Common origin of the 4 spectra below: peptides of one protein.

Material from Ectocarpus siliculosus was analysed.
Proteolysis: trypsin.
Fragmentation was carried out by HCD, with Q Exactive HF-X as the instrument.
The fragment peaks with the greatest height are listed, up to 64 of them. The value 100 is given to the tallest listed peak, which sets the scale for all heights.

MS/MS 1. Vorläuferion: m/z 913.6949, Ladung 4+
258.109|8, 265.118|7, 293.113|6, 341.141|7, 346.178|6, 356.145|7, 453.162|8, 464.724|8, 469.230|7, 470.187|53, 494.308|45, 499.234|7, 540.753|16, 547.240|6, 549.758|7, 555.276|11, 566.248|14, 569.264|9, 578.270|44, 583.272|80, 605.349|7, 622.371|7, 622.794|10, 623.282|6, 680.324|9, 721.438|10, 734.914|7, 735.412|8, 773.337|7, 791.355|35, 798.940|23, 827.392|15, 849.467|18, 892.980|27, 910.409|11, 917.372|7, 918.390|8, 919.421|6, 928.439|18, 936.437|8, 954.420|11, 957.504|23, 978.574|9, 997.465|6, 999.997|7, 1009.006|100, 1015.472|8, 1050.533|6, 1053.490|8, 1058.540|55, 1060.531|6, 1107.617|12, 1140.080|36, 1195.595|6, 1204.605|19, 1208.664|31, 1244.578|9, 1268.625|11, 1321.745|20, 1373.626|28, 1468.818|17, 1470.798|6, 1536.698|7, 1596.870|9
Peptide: NPEEIPFTSTGAEYVCESTGAFLTEEKVQPHLK 98%
Annotated peaks: {"y4": 494.308, "y5": 622.371, "y6": 721.438, "y8": 978.574, "y9": 1107.617, "y10": 1208.664, "y11": 1321.745, "y12": 1468.818, "y12++": 734.914, "y14": 1596.870, "y14++": 798.940, "y15++": 849.467, "y16++": 892.980, "y17++": 957.504, "y18++": 1009.006, "y19++": 1058.540, "y20++": 1140.080, "y21++": 1204.605, "y23++": 1268.625, "b3": 341.141, "b4": 470.187, "b5": 583.272, "b6": 680.324, "b7": 827.392, "b8": 928.439, "b9": 1015.472, "b12": 1244.578, "b13": 1373.626, "b14": 1536.698, "y18-H2O++": 999.997, "y21-H2O++": 1195.595, "b4-NH3": 453.162, "b5-NH3": 566.248, "b9-H2O": 997.465, "a5": 555.276, "internal GAE": 258.109, "internal EY-CO": 265.118, "internal EY": 293.113, "internal PFT": 346.178, "internal PEE": 356.145, "internal PEEI": 469.230, "y12++ 13C": 735.412}

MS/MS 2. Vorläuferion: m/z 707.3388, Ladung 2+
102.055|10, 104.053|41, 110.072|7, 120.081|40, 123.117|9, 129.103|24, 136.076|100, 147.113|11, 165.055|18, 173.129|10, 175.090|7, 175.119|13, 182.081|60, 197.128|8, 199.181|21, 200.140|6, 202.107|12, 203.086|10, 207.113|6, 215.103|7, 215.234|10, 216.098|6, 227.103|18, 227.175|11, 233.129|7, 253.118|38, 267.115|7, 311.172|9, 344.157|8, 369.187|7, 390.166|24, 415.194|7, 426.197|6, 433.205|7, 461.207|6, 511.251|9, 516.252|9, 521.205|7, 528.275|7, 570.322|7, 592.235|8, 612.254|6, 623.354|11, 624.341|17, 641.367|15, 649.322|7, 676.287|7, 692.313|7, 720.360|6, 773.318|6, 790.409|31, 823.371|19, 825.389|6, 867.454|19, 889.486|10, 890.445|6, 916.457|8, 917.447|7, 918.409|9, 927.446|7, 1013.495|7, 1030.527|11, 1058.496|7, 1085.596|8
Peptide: LINTGAAPEYMAY 99%
Annotated peaks: {"y1": 182.081, "y2": 253.118, "y6": 773.318, "b2": 227.175, "b6": 570.322, "b7": 641.367, "b9": 867.454, "b10": 1030.527, "b7-H2O": 623.354, "b7-NH3": 624.341, "b10-NH3": 1013.495, "a2": 199.181, "internal MA-CO": 175.090, "internal MA": 203.086, "internal NT": 216.098, "internal PE": 227.103, "internal NTGA": 344.157, "internal PEY": 390.166, "internal PEYM": 521.205, "immonium E": 102.055, "immonium M": 104.053, "immonium Y": 136.076}

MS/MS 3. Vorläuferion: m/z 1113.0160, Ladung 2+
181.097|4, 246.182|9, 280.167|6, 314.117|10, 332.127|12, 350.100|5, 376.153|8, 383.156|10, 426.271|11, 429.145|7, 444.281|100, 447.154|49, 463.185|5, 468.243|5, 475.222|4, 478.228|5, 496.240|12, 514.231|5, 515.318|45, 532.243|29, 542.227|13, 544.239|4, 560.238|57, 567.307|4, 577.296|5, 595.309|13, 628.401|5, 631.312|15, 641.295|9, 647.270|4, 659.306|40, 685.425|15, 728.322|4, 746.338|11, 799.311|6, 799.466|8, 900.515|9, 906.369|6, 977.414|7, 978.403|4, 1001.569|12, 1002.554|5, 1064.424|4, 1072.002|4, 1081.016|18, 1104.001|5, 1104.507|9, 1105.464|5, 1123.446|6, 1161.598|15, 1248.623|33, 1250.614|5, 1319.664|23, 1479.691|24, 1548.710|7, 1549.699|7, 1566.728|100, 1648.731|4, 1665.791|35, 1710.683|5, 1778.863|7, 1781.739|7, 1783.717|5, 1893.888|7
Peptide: PSM(ox)DLVSC(cam)ASC(cam)TTNGLAPTVK 99%
Annotated peaks: {"y2": 246.182, "y4": 444.281, "y5": 515.318, "y6": 628.401, "y7": 685.425, "y8": 799.466, "y9": 900.515, "y10": 1001.569, "y11": 1161.598, "y12": 1248.623, "y13": 1319.664, "y14": 1479.691, "y15": 1566.728, "y16": 1665.791, "y17": 1778.863, "y18": 1893.888, "b3": 332.127, "b4": 447.154, "b5": 560.238, "b6": 659.306, "b7": 746.338, "b8": 906.369, "b9": 977.414, "b17": 1781.739, "y4-H2O": 426.271, "y15-H2O": 1548.710, "y15-NH3": 1549.699, "b3-H2O": 314.117, "b4-CH4SO": 383.156, "b4-H2O": 429.145, "b5-CH4SO": 496.240, "b5-H2O": 542.227, "b6-CH4SO": 595.309, "b6-H2O": 641.295, "b7-H2O": 728.322, "a5": 532.243, "a6": 631.312, "precursor-CH4SO++": 1081.016, "precursor-H2O++": 1104.001, "precursor-NH3++": 1104.507, "internal SM(ox)D": 350.100, "internal M(ox)DL": 376.153, "internal SM(ox)DL": 463.185, "internal M(ox)DLV": 475.222}

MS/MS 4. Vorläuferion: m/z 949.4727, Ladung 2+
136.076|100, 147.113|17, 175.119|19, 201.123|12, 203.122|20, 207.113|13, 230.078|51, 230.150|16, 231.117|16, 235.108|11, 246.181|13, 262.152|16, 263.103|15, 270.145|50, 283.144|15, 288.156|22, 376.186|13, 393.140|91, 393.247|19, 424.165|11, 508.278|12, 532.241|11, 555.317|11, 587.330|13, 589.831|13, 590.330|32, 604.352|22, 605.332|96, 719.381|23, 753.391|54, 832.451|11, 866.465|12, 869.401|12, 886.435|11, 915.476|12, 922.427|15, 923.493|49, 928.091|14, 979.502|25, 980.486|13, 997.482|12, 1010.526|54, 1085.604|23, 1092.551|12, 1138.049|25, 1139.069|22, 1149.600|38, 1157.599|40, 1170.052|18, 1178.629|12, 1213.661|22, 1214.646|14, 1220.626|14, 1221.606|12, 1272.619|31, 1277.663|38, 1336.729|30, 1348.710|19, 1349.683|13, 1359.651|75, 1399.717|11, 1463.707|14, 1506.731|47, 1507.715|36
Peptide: SSIFDAGAGIM(ox)LNPN(deam)FVK 98%
Annotated peaks: {"y1": 147.113, "y2": 246.181, "y3": 393.247, "y4": 508.278, "y5": 605.332, "y6": 719.381, "y7": 832.451, "y8": 979.502, "y10": 1149.600, "y11": 1220.626, "y12": 1277.663, "y13": 1348.710, "y14": 1463.707, "b3": 288.156, "y10-CH4SO": 1085.604, "y12-CH4SO": 1213.661, "y14-CH4SO": 1399.717, "b3-H2O": 270.145, "b5-H2O": 532.241, "internal IFD": 376.186}

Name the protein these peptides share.
Glyceraldehyde-3-phosphate dehydrogenase (GAP, D7FSU9).

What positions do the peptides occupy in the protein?
LINTGAAPEYMAY (74-86), NPEEIPFTSTGAEYVCESTGAFLTEEKVQPHLK (122-154), PSMDLVSCASCTTNGLAPTVK (184-204), SSIFDAGAGIMLNPNFVK (335-352).

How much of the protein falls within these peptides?
Together they cover 85 out of 385 residues (22%).